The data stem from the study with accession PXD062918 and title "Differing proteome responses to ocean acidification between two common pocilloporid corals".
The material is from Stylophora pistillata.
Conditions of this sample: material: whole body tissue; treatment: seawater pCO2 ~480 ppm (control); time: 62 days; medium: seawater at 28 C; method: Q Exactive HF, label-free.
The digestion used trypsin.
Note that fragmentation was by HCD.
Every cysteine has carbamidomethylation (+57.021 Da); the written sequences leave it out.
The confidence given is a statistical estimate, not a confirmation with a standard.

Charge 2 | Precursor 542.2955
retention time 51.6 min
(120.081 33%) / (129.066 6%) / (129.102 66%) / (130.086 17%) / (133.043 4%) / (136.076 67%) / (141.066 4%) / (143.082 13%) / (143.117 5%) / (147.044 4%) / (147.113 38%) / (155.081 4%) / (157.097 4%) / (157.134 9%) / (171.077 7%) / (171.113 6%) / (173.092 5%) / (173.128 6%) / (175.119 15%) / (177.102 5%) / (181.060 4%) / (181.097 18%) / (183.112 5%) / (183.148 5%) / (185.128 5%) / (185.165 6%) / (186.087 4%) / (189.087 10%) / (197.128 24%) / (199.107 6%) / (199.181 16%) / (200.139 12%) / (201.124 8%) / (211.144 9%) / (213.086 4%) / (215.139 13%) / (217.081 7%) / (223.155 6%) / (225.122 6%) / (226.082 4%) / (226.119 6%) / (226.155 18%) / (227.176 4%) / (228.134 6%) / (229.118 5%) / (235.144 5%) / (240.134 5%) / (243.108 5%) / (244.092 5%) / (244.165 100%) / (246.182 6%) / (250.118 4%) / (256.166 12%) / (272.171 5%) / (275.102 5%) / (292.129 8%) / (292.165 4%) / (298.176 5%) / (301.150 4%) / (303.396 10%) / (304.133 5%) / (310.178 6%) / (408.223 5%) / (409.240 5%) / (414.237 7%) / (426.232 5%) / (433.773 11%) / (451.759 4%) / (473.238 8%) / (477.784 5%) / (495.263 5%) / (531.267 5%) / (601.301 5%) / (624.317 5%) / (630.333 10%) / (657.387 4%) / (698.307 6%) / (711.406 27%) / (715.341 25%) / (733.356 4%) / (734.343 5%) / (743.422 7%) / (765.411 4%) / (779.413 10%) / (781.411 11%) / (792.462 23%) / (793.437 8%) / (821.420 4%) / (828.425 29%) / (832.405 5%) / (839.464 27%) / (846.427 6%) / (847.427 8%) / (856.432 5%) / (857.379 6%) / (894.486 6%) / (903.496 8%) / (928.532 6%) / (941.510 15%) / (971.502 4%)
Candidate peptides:
1. AALLNQYYK, probability 99%
Elemental formula: C51H78N12O14
Error: +0.4 ppm
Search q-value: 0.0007
Observed mass: 1082.576 Da
Explained peaks:
| m/z | ion |
|---|---|
| 136.076 | immonium Y |
| 129.102 | y_1-H2O+ |
| 147.113 | y_1+ |
| 828.425 | y_6+ |
| 715.341 | y_5+ |
| 130.086 | y_1-NH3+ |
| 941.510 | y_7+ |
| 143.082 | b_2+ |
| 256.166 | b_3+ |
| 473.238 | y_3+ |
| 310.178 | y_2+ |
| 601.301 | y_4+ |
| 301.150 | y_4++ |
| 292.165 | y_2-H2O+ |